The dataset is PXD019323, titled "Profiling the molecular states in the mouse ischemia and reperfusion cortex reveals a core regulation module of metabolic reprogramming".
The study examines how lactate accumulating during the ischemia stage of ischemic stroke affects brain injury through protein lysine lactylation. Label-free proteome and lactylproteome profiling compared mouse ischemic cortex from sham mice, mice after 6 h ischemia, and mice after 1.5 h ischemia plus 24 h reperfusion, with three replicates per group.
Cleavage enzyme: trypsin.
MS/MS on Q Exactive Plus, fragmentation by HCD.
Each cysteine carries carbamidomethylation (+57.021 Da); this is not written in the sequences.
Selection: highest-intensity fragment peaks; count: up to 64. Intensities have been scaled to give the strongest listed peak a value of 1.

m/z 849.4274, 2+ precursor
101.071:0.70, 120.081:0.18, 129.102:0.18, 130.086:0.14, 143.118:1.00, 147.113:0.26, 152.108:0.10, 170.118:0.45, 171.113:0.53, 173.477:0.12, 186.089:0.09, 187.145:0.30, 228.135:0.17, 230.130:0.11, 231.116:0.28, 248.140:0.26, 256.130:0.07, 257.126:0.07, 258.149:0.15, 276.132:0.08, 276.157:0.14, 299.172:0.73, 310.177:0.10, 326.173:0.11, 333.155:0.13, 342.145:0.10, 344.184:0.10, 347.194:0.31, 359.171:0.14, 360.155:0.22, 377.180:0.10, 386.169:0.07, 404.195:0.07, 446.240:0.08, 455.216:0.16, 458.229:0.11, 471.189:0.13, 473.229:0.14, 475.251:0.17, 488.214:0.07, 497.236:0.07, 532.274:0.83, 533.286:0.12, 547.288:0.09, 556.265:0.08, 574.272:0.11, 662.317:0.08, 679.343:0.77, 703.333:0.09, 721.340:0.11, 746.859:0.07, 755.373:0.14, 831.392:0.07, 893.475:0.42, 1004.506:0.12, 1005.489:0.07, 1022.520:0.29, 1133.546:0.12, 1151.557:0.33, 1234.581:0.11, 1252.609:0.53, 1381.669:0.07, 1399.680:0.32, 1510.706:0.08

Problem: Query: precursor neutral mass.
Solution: 1696.840 Da, obtained as 2 × (m/z − 1.00728).

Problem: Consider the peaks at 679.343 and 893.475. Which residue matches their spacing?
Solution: Between the peaks lies a gap of 214.132, matching lysine (K) with hydroxyisobutyrylation, for which the residue mass is 214.132.

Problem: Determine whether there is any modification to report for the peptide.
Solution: Yes. Present: hydroxyisobutyrylation on K8.

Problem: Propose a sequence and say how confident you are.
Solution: AVQFTEEK(+86.04)FGQAEK (prob. 0.90)

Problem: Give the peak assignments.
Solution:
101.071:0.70 imm. Q, 120.081:0.18 imm. F, 129.102:0.18 y1-H2O, 130.086:0.14 y1-NH3, 143.118:1.00 a2, 147.113:0.26 y1, 152.108:0.10 none, 170.118:0.45 none, 171.113:0.53 b2, 173.477:0.12 none, 186.089:0.09 int(GQ), 187.145:0.30 none, 228.135:0.17 int(VQ), 230.130:0.11 none, 231.116:0.28 none, 248.140:0.26 none, 256.130:0.07 none, 257.126:0.07 int(GQA), 258.149:0.15 none, 276.132:0.08 none, 276.157:0.14 y2, 299.172:0.73 b3, 310.177:0.10 none, 326.173:0.11 int(EK(+86.04)-H2O), 333.155:0.13 int(FGQ), 342.145:0.10 none, 344.184:0.10 int(EK(+86.04)), 347.194:0.31 y3, 359.171:0.14 int(QFT-H2O), 360.155:0.22 none, 377.180:0.10 int(QFT), 386.169:0.07 int(GQAE), 404.195:0.07 int(FGQA), 446.240:0.08 b4, 455.216:0.16 int(EEK(+86.04)-H2O), 458.229:0.11 y4-NH3, 471.189:0.13 none, 473.229:0.14 int(EEK(+86.04)), 475.251:0.17 y4, 488.214:0.07 none, 497.236:0.07 none, 532.274:0.83 y5, 533.286:0.12 none, 547.288:0.09 b5, 556.265:0.08 none, 574.272:0.11 int(TEEK(+86.04)), 662.317:0.08 y6-NH3, 679.343:0.77 y6, 703.333:0.09 b12-NH3 2+, 721.340:0.11 none, 746.859:0.07 none, 755.373:0.14 y12-H2O 2+, 831.392:0.07 none, 893.475:0.42 y7, 1004.506:0.12 y8-H2O, 1005.489:0.07 y8-NH3, 1022.520:0.29 y8, 1133.546:0.12 y9-H2O, 1151.557:0.33 y9, 1234.581:0.11 none, 1252.609:0.53 y10, 1381.669:0.07 y11-H2O, 1399.680:0.32 y11, 1510.706:0.08 y12-NH3

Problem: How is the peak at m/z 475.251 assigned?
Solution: That peak, m/z 475.251, is y4: the last 4 residues (QAEK), charge 1+.

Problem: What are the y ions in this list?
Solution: y1, y2, y3, y4, y5, y6, y7, y8, y9, y10 and y11.

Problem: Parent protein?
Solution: Endophilin-B2 (Sh3glb2, Q8R3V5), residues 19 to 32.

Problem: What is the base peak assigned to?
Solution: The annotation at m/z 143.118 is a2, which stands for the first 2 residues (AV), charge 1+, minus CO.